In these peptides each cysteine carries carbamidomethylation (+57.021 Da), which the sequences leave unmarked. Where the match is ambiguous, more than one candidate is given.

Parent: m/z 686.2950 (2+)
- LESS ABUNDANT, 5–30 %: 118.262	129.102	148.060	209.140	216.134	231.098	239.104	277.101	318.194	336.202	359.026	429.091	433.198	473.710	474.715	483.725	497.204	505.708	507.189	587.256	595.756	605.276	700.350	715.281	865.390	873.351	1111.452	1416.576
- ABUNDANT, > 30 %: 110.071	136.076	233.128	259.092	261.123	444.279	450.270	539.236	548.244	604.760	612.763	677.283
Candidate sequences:
- YPTHSAAHTEEE (99%)
Mods: none | Chemical formula: C58H82N16O23 | Matched intensity: 69% | Bonds covered: 9 of 11 | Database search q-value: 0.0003 | Measured neutral mass: 1370.575 Da
Peak labels: 110.07 = H immonium | 136.08 = Y immonium | 148.06 = y1 | 231.10 = TE internal | 233.13 = a2 | 259.09 = y2-H2O | 261.12 = b2 | 277.10 = y2 | 433.20 = b8(2+) | 474.72 = b9-H2O(2+) | 483.73 = b9(2+) | 505.71 = y9(2+) | 507.19 = y4 | 539.24 = b10-H2O(2+) | 548.24 = b10(2+) | 595.76 = y11-H2O(2+) | 604.76 = y11(2+) | 612.76 = b11(2+) | 677.28 = p-H2O(2+) | 715.28 = y6 | 865.39 = b8 | 873.35 = y8 | 1111.45 = y10

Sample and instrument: The analysed material came from Musa AAB Group. Recorded for this sample: material: fruit pulp; extract: phenol extraction, ammonium acetate precipitation, tryptic digest. Protein digestion was performed with trypsin. The mass spectrometer was Q Exactive.